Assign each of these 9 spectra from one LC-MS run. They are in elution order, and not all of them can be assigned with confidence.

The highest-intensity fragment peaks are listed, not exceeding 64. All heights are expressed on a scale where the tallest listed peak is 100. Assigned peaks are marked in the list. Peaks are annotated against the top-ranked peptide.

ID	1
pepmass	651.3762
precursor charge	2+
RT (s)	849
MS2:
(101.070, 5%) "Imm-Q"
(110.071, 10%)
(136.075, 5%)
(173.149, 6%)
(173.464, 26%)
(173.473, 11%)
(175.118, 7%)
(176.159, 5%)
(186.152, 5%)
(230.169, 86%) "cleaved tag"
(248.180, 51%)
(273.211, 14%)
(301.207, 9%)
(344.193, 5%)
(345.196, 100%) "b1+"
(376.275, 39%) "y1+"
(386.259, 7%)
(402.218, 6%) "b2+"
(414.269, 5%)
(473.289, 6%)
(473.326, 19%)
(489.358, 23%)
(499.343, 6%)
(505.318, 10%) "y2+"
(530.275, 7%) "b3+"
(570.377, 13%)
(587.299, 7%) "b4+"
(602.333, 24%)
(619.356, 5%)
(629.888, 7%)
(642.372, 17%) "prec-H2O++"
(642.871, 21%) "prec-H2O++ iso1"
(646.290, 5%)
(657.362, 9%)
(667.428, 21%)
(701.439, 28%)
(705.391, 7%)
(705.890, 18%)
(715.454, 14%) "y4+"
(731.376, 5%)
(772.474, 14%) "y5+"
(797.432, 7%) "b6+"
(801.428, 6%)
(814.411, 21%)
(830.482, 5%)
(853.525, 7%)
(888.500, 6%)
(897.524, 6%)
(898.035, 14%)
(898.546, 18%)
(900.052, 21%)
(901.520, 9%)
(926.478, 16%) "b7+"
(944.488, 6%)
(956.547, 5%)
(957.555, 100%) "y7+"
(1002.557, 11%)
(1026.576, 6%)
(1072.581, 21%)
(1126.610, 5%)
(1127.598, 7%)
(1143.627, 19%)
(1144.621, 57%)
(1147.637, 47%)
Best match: [TMT6plex]-N[Deamidated]GQGPLEK[TMT6plex]
Estimated confidence: 0.99
Formula: C51[13C]8H98N12[15N]2O18
Calculated mass: 1300.7393 Da
Bonds covered: 6 of 7
Species: Chaetomium thermophilum
Order not fixed by the main ion series: P5-L6

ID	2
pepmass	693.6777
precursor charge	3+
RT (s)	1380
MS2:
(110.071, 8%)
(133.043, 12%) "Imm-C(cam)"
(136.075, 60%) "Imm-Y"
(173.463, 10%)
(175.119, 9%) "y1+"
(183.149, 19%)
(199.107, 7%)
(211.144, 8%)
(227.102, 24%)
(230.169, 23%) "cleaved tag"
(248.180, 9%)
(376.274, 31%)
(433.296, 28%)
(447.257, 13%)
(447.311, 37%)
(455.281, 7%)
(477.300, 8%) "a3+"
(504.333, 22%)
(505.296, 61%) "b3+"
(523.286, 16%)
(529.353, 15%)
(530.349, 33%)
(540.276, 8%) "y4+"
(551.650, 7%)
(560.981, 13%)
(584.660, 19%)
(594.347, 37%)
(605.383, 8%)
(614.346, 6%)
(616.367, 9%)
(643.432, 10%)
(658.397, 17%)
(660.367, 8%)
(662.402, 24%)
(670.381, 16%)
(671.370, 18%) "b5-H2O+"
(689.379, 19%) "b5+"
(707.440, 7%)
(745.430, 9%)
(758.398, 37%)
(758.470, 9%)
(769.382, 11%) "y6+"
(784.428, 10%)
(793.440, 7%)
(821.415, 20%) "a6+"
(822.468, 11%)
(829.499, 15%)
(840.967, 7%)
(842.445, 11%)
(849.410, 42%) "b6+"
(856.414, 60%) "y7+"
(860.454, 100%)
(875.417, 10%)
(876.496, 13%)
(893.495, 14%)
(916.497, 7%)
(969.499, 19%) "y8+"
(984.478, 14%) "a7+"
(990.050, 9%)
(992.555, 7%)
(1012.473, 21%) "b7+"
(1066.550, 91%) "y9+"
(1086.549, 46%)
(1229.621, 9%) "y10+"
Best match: [TMT6plex]-AGFPSC[Carbamidomethyl]YPISTQTYTR selected as M+1
Estimated confidence: 0.99
Formula: C90[13C]4H141N22[15N]O28S
Calculated mass: 2077.0142 Da
Bonds covered: 9 of 15
Species: Chaetomium thermophilum
Order not fixed by the main ion series: A1-F3, P4-S5, T11-Q12, T13-T15

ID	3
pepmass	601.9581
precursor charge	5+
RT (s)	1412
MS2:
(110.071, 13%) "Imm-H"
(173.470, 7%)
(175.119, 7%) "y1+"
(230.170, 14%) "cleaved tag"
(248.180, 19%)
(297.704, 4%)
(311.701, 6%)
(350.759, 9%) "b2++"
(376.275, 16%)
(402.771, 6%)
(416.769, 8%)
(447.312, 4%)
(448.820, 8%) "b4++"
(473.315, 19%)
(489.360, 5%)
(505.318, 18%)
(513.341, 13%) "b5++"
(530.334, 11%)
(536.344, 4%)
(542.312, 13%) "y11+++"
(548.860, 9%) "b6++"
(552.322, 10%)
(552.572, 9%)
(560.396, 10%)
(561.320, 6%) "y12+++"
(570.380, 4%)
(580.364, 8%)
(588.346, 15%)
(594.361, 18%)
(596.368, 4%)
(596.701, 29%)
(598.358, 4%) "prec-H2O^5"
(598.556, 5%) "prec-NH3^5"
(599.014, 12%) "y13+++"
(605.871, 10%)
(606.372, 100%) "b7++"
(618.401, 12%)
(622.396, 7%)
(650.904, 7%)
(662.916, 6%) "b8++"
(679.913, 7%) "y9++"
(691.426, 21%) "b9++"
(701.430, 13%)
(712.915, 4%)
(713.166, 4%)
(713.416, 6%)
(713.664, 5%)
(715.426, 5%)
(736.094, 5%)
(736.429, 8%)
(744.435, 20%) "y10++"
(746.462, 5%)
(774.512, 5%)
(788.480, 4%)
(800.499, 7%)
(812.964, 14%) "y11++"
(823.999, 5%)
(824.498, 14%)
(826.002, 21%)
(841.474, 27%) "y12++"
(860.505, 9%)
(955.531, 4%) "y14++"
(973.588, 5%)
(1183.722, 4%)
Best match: [TMT6plex]-LK[TMT6plex]PVEADIGHESIE[Carbamidomethyl]VLDK[TMT6plex]IR
Estimated confidence: 0.30
Alternatives: [TMT6plex]-LK[TMT6plex]PVEADIGHESIEVLD[Carbamidomethyl]K[TMT6plex]IR - 0.25; [TMT6plex]-LK[TMT6plex]PVEADIGH[Carbamidomethyl]ESIEVLDK[TMT6plex]IR - 0.10; something else - 0.35
The doubt is over which residue is modified.

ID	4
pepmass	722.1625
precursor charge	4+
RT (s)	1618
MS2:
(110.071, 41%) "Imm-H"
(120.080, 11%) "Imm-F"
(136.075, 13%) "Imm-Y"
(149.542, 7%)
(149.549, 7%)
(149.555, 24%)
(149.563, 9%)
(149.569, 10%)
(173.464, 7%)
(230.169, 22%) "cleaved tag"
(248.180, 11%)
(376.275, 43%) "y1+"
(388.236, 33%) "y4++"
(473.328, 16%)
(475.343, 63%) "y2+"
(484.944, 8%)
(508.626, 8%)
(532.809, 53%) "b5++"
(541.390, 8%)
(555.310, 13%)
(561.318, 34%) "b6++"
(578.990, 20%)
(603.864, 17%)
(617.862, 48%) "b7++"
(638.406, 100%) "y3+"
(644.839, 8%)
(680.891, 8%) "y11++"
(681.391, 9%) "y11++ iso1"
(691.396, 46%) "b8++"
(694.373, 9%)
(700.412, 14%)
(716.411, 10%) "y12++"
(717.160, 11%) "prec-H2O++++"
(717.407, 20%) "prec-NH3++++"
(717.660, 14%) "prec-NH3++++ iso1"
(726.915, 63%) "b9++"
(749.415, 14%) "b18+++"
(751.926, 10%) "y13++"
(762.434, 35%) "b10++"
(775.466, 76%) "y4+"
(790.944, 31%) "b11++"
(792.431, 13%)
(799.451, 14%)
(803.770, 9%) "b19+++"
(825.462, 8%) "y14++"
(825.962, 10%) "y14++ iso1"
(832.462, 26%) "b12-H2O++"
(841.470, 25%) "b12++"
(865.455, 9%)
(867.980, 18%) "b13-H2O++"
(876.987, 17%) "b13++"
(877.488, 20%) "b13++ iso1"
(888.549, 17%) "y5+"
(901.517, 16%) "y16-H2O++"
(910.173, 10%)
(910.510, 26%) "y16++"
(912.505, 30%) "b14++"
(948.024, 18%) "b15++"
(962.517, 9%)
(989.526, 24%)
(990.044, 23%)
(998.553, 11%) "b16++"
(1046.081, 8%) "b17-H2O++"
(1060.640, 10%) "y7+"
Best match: [TMT6plex]-K[TMT6plex]QAYDGIFAAGTAAATLHYVK[TMT6plex] selected as M+2
Estimated confidence: 0.99
Formula: C125[13C]12H214N29[15N]3O35
Calculated mass: 2882.6263 Da
Bonds covered: 16 of 20
Species: Chaetomium thermophilum
Order not fixed by the main ion series: K1-D5

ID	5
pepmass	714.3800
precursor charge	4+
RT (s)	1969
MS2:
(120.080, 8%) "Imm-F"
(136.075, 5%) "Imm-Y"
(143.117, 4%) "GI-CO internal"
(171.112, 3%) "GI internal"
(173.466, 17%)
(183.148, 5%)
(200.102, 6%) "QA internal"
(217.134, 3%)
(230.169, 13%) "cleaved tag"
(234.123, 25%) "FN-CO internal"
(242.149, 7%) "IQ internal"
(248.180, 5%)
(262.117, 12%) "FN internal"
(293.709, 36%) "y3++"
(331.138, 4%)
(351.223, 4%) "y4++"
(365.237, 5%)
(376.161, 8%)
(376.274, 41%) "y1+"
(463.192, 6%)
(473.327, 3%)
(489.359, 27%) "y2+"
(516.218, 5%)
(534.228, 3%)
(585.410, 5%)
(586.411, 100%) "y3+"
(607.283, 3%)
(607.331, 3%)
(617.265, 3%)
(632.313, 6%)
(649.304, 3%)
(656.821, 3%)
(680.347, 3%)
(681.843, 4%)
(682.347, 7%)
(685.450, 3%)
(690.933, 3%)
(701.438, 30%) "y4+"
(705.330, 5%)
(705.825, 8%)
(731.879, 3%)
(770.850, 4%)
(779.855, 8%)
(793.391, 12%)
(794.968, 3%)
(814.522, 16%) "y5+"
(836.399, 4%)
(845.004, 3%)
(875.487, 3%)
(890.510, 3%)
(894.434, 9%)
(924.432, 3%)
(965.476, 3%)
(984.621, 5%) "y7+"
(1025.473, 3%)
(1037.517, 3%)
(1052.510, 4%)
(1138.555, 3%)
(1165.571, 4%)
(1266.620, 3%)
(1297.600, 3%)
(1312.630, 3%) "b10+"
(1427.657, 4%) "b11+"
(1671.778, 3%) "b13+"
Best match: [TMT6plex]-GFNSATGE[Carbamidomethyl]YVDMIQAGILDPLK[TMT6plex]
Estimated confidence: 0.35
Alternatives: something else - 0.65

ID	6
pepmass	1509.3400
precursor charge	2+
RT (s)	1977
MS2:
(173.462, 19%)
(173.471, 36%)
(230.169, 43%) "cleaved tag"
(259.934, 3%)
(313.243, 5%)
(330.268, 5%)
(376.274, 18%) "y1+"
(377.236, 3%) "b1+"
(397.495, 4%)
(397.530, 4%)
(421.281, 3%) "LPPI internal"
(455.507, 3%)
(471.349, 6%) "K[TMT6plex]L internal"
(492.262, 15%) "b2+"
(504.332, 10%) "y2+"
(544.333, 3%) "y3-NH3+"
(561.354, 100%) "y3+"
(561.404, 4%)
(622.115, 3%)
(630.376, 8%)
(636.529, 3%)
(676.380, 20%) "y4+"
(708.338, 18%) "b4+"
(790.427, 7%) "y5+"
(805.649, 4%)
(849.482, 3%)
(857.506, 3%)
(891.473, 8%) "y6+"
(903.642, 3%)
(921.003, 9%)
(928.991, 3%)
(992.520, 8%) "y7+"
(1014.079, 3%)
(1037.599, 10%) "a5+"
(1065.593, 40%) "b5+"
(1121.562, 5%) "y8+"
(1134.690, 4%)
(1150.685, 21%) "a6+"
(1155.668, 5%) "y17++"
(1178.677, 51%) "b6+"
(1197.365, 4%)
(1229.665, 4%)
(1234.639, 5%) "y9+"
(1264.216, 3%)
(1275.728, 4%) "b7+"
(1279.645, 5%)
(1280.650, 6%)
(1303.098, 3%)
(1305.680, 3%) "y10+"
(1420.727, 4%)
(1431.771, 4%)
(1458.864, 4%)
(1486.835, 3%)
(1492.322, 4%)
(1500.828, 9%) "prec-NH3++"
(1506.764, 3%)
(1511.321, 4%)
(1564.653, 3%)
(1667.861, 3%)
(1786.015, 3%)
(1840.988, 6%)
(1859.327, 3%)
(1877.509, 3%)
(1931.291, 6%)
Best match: [TMT6plex]-FDTDK[TMT6plex]LPPILNALETTNN[Deamidated]GQK[TMT6plex]
Estimated confidence: 0.99
Formula: C126[13C]12H224N29[15N]3O42
Calculated mass: 3016.6690 Da
Bonds covered: 16 of 20
Species: Chaetomium thermophilum
Order not fixed by the main ion series: T3-D4, P8-N11

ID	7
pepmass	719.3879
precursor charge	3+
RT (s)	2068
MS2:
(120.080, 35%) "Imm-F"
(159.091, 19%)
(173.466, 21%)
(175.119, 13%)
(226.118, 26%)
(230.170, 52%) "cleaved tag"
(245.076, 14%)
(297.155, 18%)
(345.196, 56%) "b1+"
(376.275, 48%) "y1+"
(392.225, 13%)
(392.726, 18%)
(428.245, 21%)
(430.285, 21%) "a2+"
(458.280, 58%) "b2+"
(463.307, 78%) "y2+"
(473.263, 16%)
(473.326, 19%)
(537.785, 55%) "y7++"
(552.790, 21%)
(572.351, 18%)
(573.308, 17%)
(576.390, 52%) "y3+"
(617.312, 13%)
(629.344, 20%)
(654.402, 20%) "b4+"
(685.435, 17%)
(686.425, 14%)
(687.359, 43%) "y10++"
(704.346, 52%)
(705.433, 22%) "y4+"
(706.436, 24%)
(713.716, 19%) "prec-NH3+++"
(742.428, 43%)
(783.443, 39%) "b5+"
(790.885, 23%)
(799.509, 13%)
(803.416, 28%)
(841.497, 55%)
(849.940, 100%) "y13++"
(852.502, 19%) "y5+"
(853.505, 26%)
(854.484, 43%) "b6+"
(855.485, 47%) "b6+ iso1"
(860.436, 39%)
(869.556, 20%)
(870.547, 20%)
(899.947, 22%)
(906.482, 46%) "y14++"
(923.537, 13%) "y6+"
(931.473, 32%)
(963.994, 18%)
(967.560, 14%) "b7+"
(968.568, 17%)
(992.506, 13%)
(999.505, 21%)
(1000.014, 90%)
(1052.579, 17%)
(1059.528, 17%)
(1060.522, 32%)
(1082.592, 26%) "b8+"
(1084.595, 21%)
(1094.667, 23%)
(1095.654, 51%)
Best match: [TMT6plex]-DIPVEAIDEAFEISK[TMT6plex] and a sodium ion in place of a proton (+21.982 Da), position not fixed by the fragments
Estimated confidence: 0.90
Species: Chaetomium thermophilum

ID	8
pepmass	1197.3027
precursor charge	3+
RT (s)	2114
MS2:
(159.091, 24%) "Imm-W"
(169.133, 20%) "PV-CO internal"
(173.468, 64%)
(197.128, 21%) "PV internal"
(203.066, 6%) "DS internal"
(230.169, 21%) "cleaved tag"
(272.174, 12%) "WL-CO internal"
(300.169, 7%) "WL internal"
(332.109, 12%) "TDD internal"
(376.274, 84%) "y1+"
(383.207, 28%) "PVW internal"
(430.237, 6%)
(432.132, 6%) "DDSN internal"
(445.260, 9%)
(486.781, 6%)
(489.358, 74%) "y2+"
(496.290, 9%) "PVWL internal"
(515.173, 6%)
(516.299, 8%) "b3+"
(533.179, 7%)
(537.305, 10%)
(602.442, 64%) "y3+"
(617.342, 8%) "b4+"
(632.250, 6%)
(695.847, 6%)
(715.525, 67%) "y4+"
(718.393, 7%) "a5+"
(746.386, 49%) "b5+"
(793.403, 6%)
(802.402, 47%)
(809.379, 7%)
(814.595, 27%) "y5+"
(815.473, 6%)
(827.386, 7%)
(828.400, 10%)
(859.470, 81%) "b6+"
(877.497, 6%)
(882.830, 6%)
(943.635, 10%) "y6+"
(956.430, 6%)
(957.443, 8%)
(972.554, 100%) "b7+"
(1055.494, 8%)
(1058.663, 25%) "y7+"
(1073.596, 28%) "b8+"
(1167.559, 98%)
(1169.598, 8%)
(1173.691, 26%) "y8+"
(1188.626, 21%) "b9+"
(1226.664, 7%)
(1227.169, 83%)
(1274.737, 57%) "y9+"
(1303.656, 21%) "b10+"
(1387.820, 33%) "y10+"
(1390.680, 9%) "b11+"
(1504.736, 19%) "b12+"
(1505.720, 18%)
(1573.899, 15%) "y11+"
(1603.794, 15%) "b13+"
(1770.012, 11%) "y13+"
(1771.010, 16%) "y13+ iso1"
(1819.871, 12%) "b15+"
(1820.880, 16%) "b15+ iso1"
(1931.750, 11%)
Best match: [TMT6plex]-TGQTELLTDDSNVSEPVWLTDDEVLLLK[TMT6plex] selected as M+1
Estimated confidence: 0.99
Formula: C153[13C]8H260N34[15N]2O55
Calculated mass: 3587.8864 Da
Bonds covered: 23 of 27
Species: Chaetomium thermophilum
Order not fixed by the main ion series: T1-Q3, S14-E15, P16-V17

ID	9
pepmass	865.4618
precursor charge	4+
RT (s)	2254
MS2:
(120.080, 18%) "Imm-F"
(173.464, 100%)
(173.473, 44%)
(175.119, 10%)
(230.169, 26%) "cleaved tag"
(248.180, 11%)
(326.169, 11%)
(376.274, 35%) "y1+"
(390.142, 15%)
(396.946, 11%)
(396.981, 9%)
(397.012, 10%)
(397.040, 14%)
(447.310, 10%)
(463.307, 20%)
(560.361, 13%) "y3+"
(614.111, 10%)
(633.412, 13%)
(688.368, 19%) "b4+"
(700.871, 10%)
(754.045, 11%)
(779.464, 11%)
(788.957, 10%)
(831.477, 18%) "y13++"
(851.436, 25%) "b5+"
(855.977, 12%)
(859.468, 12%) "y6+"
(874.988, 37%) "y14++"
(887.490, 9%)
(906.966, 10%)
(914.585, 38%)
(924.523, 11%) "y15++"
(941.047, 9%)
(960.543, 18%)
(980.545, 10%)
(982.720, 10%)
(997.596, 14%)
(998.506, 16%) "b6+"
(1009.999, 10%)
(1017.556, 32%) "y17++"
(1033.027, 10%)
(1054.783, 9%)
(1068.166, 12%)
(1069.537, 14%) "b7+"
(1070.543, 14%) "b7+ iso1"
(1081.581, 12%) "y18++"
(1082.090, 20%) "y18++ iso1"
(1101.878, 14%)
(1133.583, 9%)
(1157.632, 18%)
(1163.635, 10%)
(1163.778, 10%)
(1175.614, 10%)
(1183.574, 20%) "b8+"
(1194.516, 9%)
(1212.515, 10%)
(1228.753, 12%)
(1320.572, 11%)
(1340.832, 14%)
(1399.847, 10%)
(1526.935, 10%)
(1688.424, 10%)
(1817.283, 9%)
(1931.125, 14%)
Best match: [TMT6plex]-DITEYFANLQDAVSSLSFLVRPSDSPK[TMT6plex] selected as M+1
Estimated confidence: 0.98
Formula: C150[13C]8H247N35[15N]2O49
Calculated mass: 3456.8182 Da
Bonds covered: 13 of 26
Species: Chaetomium thermophilum
Order not fixed by the main ion series: D1-E4, D11-A12, S15-R21, P22-D24, S25-P26

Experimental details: The sample under study is from Thermochaetoides thermophila. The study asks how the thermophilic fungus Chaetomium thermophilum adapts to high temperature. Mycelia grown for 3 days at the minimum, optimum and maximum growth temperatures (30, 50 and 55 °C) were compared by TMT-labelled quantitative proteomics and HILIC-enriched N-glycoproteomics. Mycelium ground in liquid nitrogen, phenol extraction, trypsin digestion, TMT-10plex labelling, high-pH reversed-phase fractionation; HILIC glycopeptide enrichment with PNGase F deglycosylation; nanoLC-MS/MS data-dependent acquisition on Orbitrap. Experimental condition: strain: CGMCC 3.17990; material: mycelium; medium: CCM medium; time: 3 days growth; temperature: 30, 50 and 55 °C mixed in one TMT set; fraction: 8. Digestion was done with trypsin. The instrument in this experiment was Q Exactive Plus; ions were fragmented by HCD.